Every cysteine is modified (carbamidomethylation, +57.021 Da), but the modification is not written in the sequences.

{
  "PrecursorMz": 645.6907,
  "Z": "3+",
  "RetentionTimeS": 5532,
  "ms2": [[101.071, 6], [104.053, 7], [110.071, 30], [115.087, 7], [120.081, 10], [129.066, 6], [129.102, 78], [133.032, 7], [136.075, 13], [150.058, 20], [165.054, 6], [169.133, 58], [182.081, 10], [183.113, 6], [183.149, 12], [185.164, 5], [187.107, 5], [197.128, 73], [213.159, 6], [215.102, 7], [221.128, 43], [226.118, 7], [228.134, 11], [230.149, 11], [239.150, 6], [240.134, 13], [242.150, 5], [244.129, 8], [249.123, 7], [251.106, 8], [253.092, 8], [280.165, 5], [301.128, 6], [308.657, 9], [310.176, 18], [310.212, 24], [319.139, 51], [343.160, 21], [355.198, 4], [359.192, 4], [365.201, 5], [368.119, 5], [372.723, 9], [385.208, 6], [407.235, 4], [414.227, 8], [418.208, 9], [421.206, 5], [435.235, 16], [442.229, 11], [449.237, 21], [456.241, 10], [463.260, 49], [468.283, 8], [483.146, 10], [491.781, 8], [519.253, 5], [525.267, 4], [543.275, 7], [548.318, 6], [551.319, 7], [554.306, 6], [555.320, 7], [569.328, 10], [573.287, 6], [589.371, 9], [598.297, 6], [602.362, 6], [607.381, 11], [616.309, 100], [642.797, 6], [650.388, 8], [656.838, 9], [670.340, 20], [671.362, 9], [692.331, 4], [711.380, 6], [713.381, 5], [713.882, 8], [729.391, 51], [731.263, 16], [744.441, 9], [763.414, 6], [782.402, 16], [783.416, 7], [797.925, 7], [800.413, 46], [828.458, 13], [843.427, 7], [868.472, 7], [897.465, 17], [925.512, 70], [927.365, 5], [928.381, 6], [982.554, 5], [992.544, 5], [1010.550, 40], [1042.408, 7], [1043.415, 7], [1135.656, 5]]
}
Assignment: AGVDVTKEPIPVLPTVHY
Probability correct: 99%
Explained intensity: 63%
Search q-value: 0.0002
From protein: Succinate dehydrogenase [ubiquinone] flavoprotein subunit, mitochondrial (SDHA, P31040)
Order taken from the database: A1-G2, K7-E8
Marked peaks: a2 101.071, imm(H) 110.071, b2 129.066, imm(Y) 136.075, int(PV-CO) 169.133, y1 182.081, int(VL-CO) 185.164, int(VD-CO) 187.107, int(PV) 197.128, int(VL) 213.159, int(VD) 215.102, b3 228.134, int(TK) 230.149, y2-H2O 301.128, y5++ 308.657, int(IPV) 310.212, y2 319.139, b4 343.160, int(KEP) 355.198, int(TKE) 359.192, y6++ 365.201, y3 418.208, int(PTVH) 435.235, b5 442.229, b9++ 449.237, int(TKEP) 456.241, y8++ 463.260, int(KEPI) 468.283, y4 519.253, b6-H2O 525.267, b6 543.275, b11++ 554.306, y5-H2O 598.297, int(PVLPTV) 607.381, y5 616.309, y6-H2O 711.380, y6 729.391, b8-H2O 782.402, b8 800.413, y7 828.458, b9 897.465, y8 925.512, a10 982.554, b10-H2O 992.544, b10 1010.550, y10 1135.656

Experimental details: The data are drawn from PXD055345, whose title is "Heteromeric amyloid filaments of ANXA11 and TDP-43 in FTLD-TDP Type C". Sample species: Homo sapiens. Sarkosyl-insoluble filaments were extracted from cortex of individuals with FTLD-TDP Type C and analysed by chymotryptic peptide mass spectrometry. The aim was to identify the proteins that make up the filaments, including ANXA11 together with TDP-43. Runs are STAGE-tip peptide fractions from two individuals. Sample conditions: material: prefrontal cortex, sarkosyl-insoluble filament extract; clinical group: FTLD-TDP type C; extract: sarkosyl-insoluble, chymotrypsin digest; fraction: 1. The protease used was chymotrypsin. Setup: Q Exactive Plus, HCD.